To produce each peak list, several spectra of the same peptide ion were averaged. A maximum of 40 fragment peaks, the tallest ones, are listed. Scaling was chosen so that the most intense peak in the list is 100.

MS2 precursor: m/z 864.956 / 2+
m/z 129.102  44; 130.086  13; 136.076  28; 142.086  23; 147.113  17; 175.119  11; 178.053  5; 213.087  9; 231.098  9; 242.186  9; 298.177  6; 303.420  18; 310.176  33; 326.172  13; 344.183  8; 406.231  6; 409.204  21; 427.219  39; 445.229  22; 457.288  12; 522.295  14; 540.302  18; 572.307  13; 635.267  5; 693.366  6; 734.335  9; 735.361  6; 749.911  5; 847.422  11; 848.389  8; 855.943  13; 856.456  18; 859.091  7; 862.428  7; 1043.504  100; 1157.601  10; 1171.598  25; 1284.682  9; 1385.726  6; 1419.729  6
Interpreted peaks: [(147.11, "y1"), (310.18, "y2"), (572.31, "y4"), (1043.50, "y9"), (1171.60, "y10"), (1284.68, "y11"), (1385.73, "y12"), (693.37, "y12++"), (749.91, "y13++"), (231.10, "b2"), (344.18, "b3"), (445.23, "b4"), (1157.60, "b11"), (1419.73, "b13"), (129.10, "y1-H2O"), (130.09, "y1-NH3"), (213.09, "b2-H2O"), (326.17, "b3-H2O"), (427.22, "b4-H2O"), (540.30, "b5-H2O"), (855.94, "parent-H2O++"), (242.19, "int(LK)"), (635.27, "int(PASTDY)"), (136.08, "Y immonium"), (856.46, "parent-H2O++ iso1")]
Shortlist:
  ETITLKPASTDYVYK: confident, 99%
Molecular formula: C79H125N17O26
Order not fixed by the main ion series: E1-T2, P7-D11, Y12-V13

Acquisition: Sample organism: Escherichia coli. Method used for fragmentation: HCD.